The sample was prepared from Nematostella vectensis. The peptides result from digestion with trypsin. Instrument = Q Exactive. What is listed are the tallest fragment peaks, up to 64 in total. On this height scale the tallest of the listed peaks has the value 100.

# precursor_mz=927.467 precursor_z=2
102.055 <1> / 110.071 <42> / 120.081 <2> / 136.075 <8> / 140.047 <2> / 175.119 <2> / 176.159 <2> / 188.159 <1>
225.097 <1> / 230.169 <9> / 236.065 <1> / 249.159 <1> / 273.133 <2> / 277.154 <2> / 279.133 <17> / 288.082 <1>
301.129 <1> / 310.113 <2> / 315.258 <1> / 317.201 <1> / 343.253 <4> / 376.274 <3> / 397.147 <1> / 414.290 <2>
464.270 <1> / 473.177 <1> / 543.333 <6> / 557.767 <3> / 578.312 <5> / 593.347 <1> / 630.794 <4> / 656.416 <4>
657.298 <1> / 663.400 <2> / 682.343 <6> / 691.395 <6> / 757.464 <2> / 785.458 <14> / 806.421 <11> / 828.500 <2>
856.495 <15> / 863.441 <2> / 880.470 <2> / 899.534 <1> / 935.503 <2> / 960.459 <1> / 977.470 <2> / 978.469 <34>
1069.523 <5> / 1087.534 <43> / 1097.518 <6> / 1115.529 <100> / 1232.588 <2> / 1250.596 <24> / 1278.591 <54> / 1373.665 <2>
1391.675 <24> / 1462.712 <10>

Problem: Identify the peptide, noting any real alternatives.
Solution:
1) [TMT6plex]-SFNIDGDHYLAIPY (prob. 0.99)

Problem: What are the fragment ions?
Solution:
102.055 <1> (?) / 110.071 <42> (imm H) / 120.081 <2> (imm F) / 136.075 <8> (imm Y) / 140.047 <2> (?) / 175.119 <2> (?) / 176.159 <2> (?) / 188.159 <1> (?)
225.097 <1> (?) / 230.169 <9> (cleaved tag) / 236.065 <1> (?) / 249.159 <1> (internal YL-CO) / 273.133 <2> (internal HY-CO) / 277.154 <2> (internal YL) / 279.133 <17> (y2) / 288.082 <1> (internal DGD)
301.129 <1> (internal HY) / 310.113 <2> (internal GDH) / 315.258 <1> (?) / 317.201 <1> (b1) / 343.253 <4> (?) / 376.274 <3> (?) / 397.147 <1> (?) / 414.290 <2> (?)
464.270 <1> (b2) / 473.177 <1> (internal GDHY) / 543.333 <6> (?) / 557.767 <3> (?) / 578.312 <5> (b3) / 593.347 <1> (?) / 630.794 <4> (b9-H2O^2) / 656.416 <4> (?)
657.298 <1> (?) / 663.400 <2> (a4) / 682.343 <6> (?) / 691.395 <6> (b4) / 757.464 <2> (?) / 785.458 <14> (?) / 806.421 <11> (b5) / 828.500 <2> (?)
856.495 <15> (?) / 863.441 <2> (b6) / 880.470 <2> (?) / 899.534 <1> (?) / 935.503 <2> (?) / 960.459 <1> (b7-H2O) / 977.470 <2> (?) / 978.469 <34> (b7)
1069.523 <5> (?) / 1087.534 <43> (a8) / 1097.518 <6> (b8-H2O) / 1115.529 <100> (b8) / 1232.588 <2> (?) / 1250.596 <24> (a9) / 1278.591 <54> (b9) / 1373.665 <2> (b10-H2O)
1391.675 <24> (b10) / 1462.712 <10> (b11)

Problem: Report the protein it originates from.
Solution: Uncharacterized protein (NEMVEDRAFT_v1g222660, A7T5M4), residues 195 to 208; number of other genes with the same peptide: 1.

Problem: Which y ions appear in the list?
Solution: y2.

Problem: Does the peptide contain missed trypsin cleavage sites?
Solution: Missed sites: 0.

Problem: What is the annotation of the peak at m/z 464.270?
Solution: The signal at m/z 464.270 is annotated b2: the first 2 residues (SF), charge 1+.